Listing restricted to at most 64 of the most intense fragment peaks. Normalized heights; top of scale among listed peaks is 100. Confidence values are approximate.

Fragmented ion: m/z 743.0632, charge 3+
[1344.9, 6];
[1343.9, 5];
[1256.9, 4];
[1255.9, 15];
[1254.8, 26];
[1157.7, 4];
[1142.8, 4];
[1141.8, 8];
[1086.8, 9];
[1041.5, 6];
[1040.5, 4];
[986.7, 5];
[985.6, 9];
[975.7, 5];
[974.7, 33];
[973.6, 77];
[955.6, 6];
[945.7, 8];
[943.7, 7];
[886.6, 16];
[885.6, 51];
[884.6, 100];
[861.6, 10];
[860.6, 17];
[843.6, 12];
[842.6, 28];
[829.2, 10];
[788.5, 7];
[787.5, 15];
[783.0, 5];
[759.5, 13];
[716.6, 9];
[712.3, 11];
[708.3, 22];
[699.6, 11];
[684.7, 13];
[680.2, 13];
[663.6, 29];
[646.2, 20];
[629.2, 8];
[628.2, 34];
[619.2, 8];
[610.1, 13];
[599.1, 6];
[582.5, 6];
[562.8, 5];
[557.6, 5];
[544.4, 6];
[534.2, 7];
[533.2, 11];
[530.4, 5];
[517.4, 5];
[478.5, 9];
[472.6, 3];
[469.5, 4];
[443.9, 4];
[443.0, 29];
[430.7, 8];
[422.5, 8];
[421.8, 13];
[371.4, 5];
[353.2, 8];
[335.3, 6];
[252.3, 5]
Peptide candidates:
#1 RSSSDLITLPATTPPC(cam)PTK(cam)K: 65%
#2 another sequence or form: 35%
Measured neutral mass: 2226.168 Da
Peaks accounted for:
530.4: y_4
787.5: y_6
884.6: y_7
443.0: y_7++
985.6: y_8
1086.8: y_9
1157.7: y_10
1254.8: y_11
628.2: y_11++
684.7: y_12++
533.2: b_5
646.2: b_6
759.5: b_7
860.6: b_8
973.6: b_9
1141.8: b_11
1343.9: b_13
842.6: b_8-H2O
955.6: b_9-H2O
663.6: b_13-H2O++
712.3: b_14-H2O++ or b_14-NH3++
788.5: y_6 13C
843.6: b_8-H2O 13C
861.6: b_8 13C
885.6: y_7 13C
974.7: b_9 13C
986.7: y_8 13C
1142.8: b_11 13C
1255.9: y_11 13C

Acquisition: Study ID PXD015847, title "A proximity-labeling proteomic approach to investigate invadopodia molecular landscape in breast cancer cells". The material is from Homo sapiens. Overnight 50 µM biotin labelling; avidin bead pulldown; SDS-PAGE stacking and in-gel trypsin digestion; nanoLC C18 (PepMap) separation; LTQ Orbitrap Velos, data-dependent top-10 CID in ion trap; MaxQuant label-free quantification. The protease used was trypsin. Data were collected on LTQ Orbitrap Velos. Low-resolution MS/MS; allow 0.5 m/z on fragment masses.